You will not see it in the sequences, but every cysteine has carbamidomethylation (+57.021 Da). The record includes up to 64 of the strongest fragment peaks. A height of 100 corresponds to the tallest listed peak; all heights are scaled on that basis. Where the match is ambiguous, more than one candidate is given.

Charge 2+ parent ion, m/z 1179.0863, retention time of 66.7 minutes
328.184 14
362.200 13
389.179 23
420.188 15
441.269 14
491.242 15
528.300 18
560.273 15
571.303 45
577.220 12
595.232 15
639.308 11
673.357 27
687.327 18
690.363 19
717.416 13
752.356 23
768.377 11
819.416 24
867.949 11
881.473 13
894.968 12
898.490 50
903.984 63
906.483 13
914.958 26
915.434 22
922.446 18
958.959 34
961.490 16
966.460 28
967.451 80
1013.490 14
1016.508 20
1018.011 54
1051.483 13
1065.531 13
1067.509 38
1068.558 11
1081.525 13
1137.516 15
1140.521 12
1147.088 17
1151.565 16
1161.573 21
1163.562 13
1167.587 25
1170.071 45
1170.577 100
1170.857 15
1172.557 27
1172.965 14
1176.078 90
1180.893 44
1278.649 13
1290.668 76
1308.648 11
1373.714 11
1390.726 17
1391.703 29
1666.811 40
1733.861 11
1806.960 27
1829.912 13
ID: DLVLSYGAM[Oxidation]TPLLSQFNENTK
Probability correct: 0.99
PTMs: oxidation on M9
Explained intensity: 42%
Cleavages seen: 11 of 20
Order not fixed by the main ion series: D1-V3, G7-A8, P11-L13, S14-Q15, F16-N17, N19-K21
What each peak is: {"328.184": "b3", "362.200": "y3", "441.269": "b4", "491.242": "y4", "528.300": "b5", "673.357": "b6-H2O", "752.356": "y6", "819.416": "b8", "915.434": "y16²⁺", "958.959": "y17²⁺", "966.460": "b9", "967.451": "y8", "1067.509": "b10", "1147.088": "p-CH4SO²⁺", "1170.071": "p-H2O²⁺", "1170.577": "p-NH3²⁺", "1290.668": "y11", "1373.714": "y12-H2O", "1390.726": "b13", "1391.703": "y12", "1666.811": "y15"}

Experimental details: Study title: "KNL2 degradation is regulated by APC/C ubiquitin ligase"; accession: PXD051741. Sample origin: Arabidopsis thaliana. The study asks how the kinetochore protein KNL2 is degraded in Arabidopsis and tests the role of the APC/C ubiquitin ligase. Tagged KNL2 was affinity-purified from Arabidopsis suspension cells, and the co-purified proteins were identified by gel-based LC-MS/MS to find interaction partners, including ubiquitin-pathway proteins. Sample conditions: extract: IgG bead affinity purification, in-gel tryptic digest. The enzyme used for digestion was trypsin. Spectra from maXis.